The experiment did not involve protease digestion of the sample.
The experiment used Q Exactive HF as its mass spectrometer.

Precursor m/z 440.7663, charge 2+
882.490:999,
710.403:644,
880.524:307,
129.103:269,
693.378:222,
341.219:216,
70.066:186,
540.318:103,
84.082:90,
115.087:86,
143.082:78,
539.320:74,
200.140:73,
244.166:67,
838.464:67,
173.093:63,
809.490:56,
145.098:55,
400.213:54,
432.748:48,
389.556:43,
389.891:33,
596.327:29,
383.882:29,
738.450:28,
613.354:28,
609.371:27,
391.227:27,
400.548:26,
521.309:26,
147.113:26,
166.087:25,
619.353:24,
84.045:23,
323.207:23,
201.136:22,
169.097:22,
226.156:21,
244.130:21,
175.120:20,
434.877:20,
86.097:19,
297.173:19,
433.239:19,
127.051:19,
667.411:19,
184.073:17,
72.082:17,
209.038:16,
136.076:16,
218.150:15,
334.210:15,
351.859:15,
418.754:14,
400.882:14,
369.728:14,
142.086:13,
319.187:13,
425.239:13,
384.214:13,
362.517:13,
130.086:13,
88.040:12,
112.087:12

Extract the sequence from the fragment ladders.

A neutral mass of 879.518 Da follows from the precursor at m/z 440.7663 with charge 2+.

Starting from water plus a proton (19.018), the y series reads from the C-terminus:
y1 147.113: +128.095 = K
y2 244.166: +97.053 = P
y3 341.219: +97.053 = P
y5 539.320: +198.101 = a gap (could be P + T, in either order)
y6 667.411: +128.091 = K
y7 738.450: +71.039 = A
y8 809.490: +71.040 = A
Last y ion to whole peptide (MH+): 71.04 = A

b ladder, starting at 1.007 for a proton, read from the N-terminus:
b2 143.082: +142.075 = tentatively A + A
b ion 540.318: +397.236 = an unread stretch
Between the last b ion and the whole peptide (MH+ - H2O): 322.20 = an unread stretch

Putting the steps together: AAAK[198.101 Da]PPK. This is not a full sequence.

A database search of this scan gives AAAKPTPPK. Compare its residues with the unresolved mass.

PT accounts for the 198.101 gap (calc. 198.100).
Calculated mass 879.518 Da; observed 879.518 Da.

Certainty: high
Matched peaks: 880.524 precursor+; 129.103 y1-H2O+; 341.219 y3+; 70.066 Imm-P; 540.318 b6+; 84.082 Imm-K-NH3; 115.087 a2+; 143.082 b2+; 539.320 y5+; 244.166 y2+; 809.490 y8+; 738.450 y7+; 521.309 y5-H2O+; 147.113 y1+; 619.353 b7-H2O+; 323.207 y3-H2O+; 226.156 y2-H2O+; 667.411 y6+; 334.210 y6++; 369.728 y7++; 319.187 b7++; 425.239 y4-NH3+; 130.086 y1-NH3+